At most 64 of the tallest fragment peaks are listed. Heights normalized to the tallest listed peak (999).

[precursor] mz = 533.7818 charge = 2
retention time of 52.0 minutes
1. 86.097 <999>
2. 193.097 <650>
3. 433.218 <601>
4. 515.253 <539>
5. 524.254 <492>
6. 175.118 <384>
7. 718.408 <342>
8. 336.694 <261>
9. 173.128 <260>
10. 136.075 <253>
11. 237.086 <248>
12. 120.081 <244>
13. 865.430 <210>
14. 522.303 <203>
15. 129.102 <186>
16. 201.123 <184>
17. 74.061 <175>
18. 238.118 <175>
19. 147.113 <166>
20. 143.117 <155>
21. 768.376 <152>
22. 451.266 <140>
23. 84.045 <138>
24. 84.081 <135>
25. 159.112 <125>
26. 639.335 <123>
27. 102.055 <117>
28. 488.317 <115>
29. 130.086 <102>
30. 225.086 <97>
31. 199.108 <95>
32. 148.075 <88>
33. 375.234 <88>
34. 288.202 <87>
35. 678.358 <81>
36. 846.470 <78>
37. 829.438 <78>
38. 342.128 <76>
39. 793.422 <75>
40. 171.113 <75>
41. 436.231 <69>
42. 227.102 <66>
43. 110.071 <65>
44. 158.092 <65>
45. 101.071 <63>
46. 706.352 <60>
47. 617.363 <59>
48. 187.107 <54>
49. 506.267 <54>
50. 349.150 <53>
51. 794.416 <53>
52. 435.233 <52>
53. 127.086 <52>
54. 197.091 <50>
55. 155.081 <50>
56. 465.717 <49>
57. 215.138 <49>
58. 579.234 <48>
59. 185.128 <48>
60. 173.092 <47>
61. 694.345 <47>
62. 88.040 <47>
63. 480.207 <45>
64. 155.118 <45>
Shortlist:
1) [+57.0215]-YQTELSLR [90%]
Modified residues: carbamidomethylation on the N-terminus; Share of listed intensity explained: 38%; Source protein: Keratin, type I cuticular Ha1 (KRT31, Q15323); Residues: 145-152; Species: Homo sapiens
Fragment assignments:
1. 86.097 <999> imm(L/I)
2. 193.097 <650> a1
3. 433.218 <601> unknown
4. 515.253 <539> unknown
5. 524.254 <492> unknown
6. 175.118 <384> y1
7. 718.408 <342> y6
8. 336.694 <261> unknown
9. 173.128 <260> unknown
10. 136.075 <253> imm(Y)
11. 237.086 <248> unknown
12. 120.081 <244> unknown
13. 865.430 <210> unknown
14. 522.303 <203> unknown
15. 129.102 <186> unknown
16. 201.123 <184> unknown
17. 74.061 <175> imm(T)
18. 238.118 <175> unknown
19. 147.113 <166> unknown
20. 143.117 <155> unknown
21. 768.376 <152> unknown
22. 451.266 <140> unknown
23. 84.045 <138> imm(E-H2O)
24. 84.081 <135> unknown
25. 159.112 <125> unknown
26. 639.335 <123> unknown
27. 102.055 <117> imm(E)
28. 488.317 <115> y4
29. 130.086 <102> unknown
30. 225.086 <97> unknown
31. 199.108 <95> unknown
32. 148.075 <88> unknown
33. 375.234 <88> y3
34. 288.202 <87> y2
35. 678.358 <81> unknown
36. 846.470 <78> y7
37. 829.438 <78> y7-NH3
38. 342.128 <76> unknown
39. 793.422 <75> unknown
40. 171.113 <75> unknown
41. 436.231 <69> unknown
42. 227.102 <66> unknown
43. 110.071 <65> unknown
44. 158.092 <65> y1-NH3
45. 101.071 <63> imm(Q)
46. 706.352 <60> unknown
47. 617.363 <59> y5
48. 187.107 <54> unknown
49. 506.267 <54> unknown
50. 349.150 <53> b2
51. 794.416 <53> unknown
52. 435.233 <52> unknown
53. 127.086 <52> unknown
54. 197.091 <50> unknown
55. 155.081 <50> unknown
56. 465.717 <49> unknown
57. 215.138 <49> unknown
58. 579.234 <48> b4
59. 185.128 <48> unknown
60. 173.092 <47> unknown
61. 694.345 <47> unknown
62. 88.040 <47> unknown
63. 480.207 <45> unknown
64. 155.118 <45> unknown

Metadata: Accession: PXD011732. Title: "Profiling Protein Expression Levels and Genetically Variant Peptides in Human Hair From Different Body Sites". Source organism: Homo sapiens. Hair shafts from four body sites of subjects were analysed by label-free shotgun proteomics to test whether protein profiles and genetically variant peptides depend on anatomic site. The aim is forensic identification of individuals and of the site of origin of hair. The protease here was trypsin. Fragmentation by HCD; spectra measured on Q Exactive.